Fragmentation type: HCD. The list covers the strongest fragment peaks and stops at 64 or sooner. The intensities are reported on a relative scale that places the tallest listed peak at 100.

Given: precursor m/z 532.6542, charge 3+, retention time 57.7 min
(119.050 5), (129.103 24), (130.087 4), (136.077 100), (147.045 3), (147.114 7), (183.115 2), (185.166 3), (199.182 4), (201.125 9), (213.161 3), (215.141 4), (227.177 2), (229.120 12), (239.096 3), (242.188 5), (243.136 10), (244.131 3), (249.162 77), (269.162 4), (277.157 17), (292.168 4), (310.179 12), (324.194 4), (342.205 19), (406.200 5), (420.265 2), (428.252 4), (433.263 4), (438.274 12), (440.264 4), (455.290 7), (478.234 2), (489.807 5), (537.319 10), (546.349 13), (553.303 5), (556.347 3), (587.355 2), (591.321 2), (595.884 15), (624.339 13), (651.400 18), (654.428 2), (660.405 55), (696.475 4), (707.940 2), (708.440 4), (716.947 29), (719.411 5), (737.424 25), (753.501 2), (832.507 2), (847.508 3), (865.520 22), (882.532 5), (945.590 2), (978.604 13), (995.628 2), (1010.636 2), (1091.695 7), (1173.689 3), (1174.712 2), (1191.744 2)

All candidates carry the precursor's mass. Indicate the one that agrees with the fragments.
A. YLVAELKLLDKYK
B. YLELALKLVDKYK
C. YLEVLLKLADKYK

C, sequence YLEVLLKLADKYK.

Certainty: 99%
Identified fragments: y1 at 147.114; y2 at 310.179; y3 at 438.274; y4 at 553.303; y5 at 624.339; y6 at 737.424; y7 at 865.520; y7²⁺ at 433.263; y8 at 978.604; y8²⁺ at 489.807; y9 at 1091.695; y9²⁺ at 546.349; y10²⁺ at 595.884; y11²⁺ at 660.405; y12²⁺ at 716.947; b2 at 277.157; b3 at 406.200; y1-H2O at 129.103; y1-NH3 at 130.087; y2-H2O at 292.168; y3-H2O at 420.265; y6-H2O at 719.411; y7-H2O at 847.508; y11-H2O²⁺ at 651.400; y12-H2O²⁺ at 707.940; y12-NH3²⁺ at 708.440; a2 at 249.162; internal VL-CO at 185.166; internal LL-CO at 199.182; internal EV-CO at 201.125; internal VL at 213.161; internal LE-CO at 215.141; internal LL at 227.177; internal EV at 229.120; internal LK at 242.188; internal LE at 243.136; internal DK at 244.131; internal LEV-H2O at 324.194; internal LEV at 342.205; internal KLAD at 428.252; internal LEVL at 455.290; internal ADKY at 478.234; immonium Y at 136.077